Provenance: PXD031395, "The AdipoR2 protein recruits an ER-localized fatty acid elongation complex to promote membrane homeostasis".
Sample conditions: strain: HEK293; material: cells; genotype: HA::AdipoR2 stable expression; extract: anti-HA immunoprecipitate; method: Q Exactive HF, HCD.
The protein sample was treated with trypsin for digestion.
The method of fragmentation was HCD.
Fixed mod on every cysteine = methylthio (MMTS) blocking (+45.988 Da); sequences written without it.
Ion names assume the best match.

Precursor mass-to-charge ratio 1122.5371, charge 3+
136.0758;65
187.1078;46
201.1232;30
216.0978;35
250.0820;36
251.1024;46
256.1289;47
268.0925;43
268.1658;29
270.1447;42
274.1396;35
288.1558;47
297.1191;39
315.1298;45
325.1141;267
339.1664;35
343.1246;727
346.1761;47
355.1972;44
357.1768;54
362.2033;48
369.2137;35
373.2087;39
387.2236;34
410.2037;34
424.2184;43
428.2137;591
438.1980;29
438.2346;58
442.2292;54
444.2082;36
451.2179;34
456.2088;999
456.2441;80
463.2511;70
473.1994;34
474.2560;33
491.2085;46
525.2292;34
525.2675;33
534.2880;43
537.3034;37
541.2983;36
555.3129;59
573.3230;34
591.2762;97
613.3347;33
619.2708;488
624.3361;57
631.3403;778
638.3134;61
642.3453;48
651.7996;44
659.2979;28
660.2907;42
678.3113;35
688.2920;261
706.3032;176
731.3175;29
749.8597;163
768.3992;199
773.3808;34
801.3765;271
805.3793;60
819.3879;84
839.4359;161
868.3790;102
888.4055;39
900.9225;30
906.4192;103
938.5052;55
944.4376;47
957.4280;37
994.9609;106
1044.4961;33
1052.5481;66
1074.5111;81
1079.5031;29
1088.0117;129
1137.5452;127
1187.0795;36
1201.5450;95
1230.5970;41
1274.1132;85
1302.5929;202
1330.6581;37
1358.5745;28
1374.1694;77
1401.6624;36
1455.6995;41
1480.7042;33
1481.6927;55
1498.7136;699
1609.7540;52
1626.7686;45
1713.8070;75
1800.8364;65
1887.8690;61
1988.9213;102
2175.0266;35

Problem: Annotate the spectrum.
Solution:
- y3+, 362.2033
- y4+, 463.2511
- y5+, 534.2880
- y6+, 631.3403
- y7+, 768.3992
- y8+, 839.4359
- y9+, 938.5052
- y10+, 1052.5481
- y11+, 1201.5450
- y12+, 1302.5929
- y12++, 651.7996
- y13+, 1401.6624
- y14+, 1498.7136
- y14++, 749.8597
- y15+, 1626.7686
- y16+, 1713.8070
- y17+, 1800.8364
- y17++, 900.9225
- y18+, 1887.8690
- y18++, 944.4376
- y19+, 1988.9213
- y19++, 994.9609
- y20++, 1044.4961
- y21+, 2175.0266
- y21++, 1088.0117
- y22++, 1137.5452
- y23++, 1187.0795
- y24++, 1230.5970
- y25++, 1274.1132
- y26++, 1330.6581
- y27++, 1374.1694
- y28++, 1455.6995
- b4+, 343.1246
- b5+, 456.2088
- b6+, 619.2708
- b7+, 706.3032
- b8+, 819.3879
- b9+, 906.4192
- y6-H2O+, 613.3347
- y14-H2O+, 1480.7042
- y14-NH3+, 1481.6927
- y15-NH3+, 1609.7540
- y15-NH3++, 805.3793
- y21-NH3++, 1079.5031
- b3-H2O+, 268.0925
- b4-H2O+, 325.1141
- b5-H2O+, 438.1980
- b7-H2O+, 688.2920
- b8-H2O+, 801.3765
- b9-H2O+, 888.4055
- b11-H2O+, 1074.5111
- a4+, 315.1298
- a5+, 428.2137
- a6+, 591.2762
- a7+, 678.3113
- internal SV, 187.1078
- internal SL, 201.1232
- internal SQ, 216.0978
- internal YS, 251.1024
- internal SSV-H2O, 256.1289
- internal PAT, 270.1447
- internal SSV, 274.1396
- internal SLS, 288.1558
- internal SSVV, 373.2087
- internal LSSV, 387.2236
- internal YSLS, 451.2179
- imm(Y), 136.0758

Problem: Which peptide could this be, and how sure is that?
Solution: [Gln->pyro-Glu]-QSSGLYSLSSVVSVTSSSQPVTCNVAHPATNTK [0.99]